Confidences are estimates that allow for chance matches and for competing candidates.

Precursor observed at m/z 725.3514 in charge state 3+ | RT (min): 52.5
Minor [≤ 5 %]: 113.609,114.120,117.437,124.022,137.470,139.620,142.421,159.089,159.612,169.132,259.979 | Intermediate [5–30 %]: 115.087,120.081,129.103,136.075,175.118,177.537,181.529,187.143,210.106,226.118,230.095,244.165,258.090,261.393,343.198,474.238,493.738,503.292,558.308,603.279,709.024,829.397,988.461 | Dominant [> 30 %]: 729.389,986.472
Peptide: TIQMEPQFGGVPC[Carbamidomethyl]PETVQR [90%]
Mods: carbamidomethylation on C13; Explained intensity: 70%; Observed mass: 2173.032 Da; Residues the ladder does not order: T1-Q3, P6-V11, P12-C13, P14-E15, T16-Q18
Ions assigned: 120.081 -> immonium F, 175.118 -> y1, 187.143 -> a2, 226.118 -> internal-PQ, 230.095 -> internal-PC[Carbamidomethyl]-CO, 258.090 -> internal-PC[Carbamidomethyl], 343.198 -> b3, 474.238 -> b4, 493.738 -> y8++, 503.292 -> y4, 603.279 -> b5, 729.389 -> y6, 986.472 -> y8

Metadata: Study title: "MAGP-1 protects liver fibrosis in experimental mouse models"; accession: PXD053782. Organism(s): Mus musculus. The sample: material: liver extracellular matrix scaffold; genotype: wild type (Mfap2+/+ littermate); treatment: carbon tetrachloride (CCl4) injection; time: 8 weeks of CCl4; extract: decellularized insoluble matrix, in-solution digest. Protease for the digest: trypsin. Spectra were acquired by HCD fragmentation; the instrument was LTQ Orbitrap Elite.